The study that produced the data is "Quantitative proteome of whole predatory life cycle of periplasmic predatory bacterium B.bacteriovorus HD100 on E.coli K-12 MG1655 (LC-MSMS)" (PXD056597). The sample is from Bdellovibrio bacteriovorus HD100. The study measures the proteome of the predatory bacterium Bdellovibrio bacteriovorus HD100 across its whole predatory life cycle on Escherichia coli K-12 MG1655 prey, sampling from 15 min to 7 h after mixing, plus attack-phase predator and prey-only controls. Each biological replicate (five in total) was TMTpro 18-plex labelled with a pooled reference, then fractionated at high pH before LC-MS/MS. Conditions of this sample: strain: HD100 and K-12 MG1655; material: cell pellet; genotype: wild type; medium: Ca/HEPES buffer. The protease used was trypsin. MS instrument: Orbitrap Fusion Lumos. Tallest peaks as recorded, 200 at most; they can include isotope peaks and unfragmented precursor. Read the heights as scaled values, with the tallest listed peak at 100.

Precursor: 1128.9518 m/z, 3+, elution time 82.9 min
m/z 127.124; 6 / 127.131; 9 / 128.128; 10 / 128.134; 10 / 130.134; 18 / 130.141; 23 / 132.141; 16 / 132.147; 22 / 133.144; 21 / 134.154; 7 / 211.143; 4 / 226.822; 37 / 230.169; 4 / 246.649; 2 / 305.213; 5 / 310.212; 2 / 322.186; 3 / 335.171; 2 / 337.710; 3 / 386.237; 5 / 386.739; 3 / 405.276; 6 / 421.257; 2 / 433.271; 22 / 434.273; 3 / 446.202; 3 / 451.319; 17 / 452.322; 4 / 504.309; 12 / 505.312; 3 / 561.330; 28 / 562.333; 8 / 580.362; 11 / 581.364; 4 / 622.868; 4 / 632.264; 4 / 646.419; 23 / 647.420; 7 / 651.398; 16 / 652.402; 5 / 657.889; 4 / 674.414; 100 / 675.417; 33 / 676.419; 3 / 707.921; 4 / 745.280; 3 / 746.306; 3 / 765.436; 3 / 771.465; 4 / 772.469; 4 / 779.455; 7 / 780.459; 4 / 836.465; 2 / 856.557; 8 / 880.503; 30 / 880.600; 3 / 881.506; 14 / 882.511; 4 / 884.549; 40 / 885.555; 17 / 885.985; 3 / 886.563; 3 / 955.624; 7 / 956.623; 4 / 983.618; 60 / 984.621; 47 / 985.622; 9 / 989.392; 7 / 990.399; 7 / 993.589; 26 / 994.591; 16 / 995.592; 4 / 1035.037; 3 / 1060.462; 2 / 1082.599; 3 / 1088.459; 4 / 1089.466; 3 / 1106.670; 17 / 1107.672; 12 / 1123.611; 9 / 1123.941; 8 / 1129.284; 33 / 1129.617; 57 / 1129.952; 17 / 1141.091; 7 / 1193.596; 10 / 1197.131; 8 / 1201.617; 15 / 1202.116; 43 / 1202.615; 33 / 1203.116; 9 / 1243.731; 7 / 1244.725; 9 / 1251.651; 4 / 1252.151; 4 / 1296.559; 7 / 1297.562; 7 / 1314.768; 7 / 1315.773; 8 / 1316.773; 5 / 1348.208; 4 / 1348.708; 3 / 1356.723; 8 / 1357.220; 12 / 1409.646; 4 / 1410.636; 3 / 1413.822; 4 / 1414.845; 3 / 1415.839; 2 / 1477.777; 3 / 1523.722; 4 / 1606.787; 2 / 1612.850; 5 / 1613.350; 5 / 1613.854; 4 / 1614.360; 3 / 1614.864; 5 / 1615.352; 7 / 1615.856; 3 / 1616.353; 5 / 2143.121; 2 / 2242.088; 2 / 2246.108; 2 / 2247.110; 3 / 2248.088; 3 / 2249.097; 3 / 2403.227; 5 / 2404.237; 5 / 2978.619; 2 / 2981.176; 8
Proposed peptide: [TMTpro]-QAGLPLVPGYQGENQDVAHLITQAEK[TMTpro]
How sure: very strong, 99%
Other candidates: n/a
Modified residues: a TMTpro tag on the N-terminus and a TMTpro tag on K26
Precursor mass error: +0.0 ppm
Intensity explained: 64%
Bonds covered: 18 of 25
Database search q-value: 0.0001
Protein match: Pyruvate carboxylase (Bd3578, Q6MHG7)
Species: Bdellovibrio bacteriovorus
Peak labels:
  674.414 b4
  983.618 b7
  984.621 b7 13C
  884.549 b6
  675.417 b4 13C
  880.503 y5
  561.330 b3
  993.589 y6
  130.141 reporter ion
  646.419 a4
  433.271 b1
  132.147 reporter ion
  133.144 reporter ion
  130.134 reporter ion
  451.319 y1
  1106.670 y7
  885.555 b6 13C
  132.141 reporter ion
  994.591 y6 13C
  651.398 y3
  1201.617 y19^2
  881.506 y5 13C
  1107.672 y7 13C
  504.309 b2
  580.362 y2
  128.134 reporter ion
  128.128 reporter ion
  1244.725 y8 13C
  127.131 reporter ion
  985.622 b7 13C2
  1315.773 y9 13C
  856.557 a6
  562.333 b3 13C
  955.624 a7
  134.154 reporter ion
  647.420 a4 13C
  779.455 y4
  1243.731 y8
  1314.768 y9
  127.124 reporter ion
  405.276 a1
  652.402 y3 13C
  305.213 cleaved tag
  1316.773 y9 13C2
  780.459 y4 13C
  956.623 a7 13C
  452.322 y1 13C
  657.889 y9^2
  632.264 int PGYQGE
  882.511 y5 13C2
  1413.822 y10
  995.592 y6 13C2
  771.465 b5
  211.143 int LP
  581.364 y2 13C
  434.273 b1 13C
  885.985 y13^2
  446.202 int PGYQ
  886.563 b6 13C2
  676.419 b4 13C2
  505.312 b2 13C
  322.186 int AHL
  310.212 int PLV
  421.257 int VAHL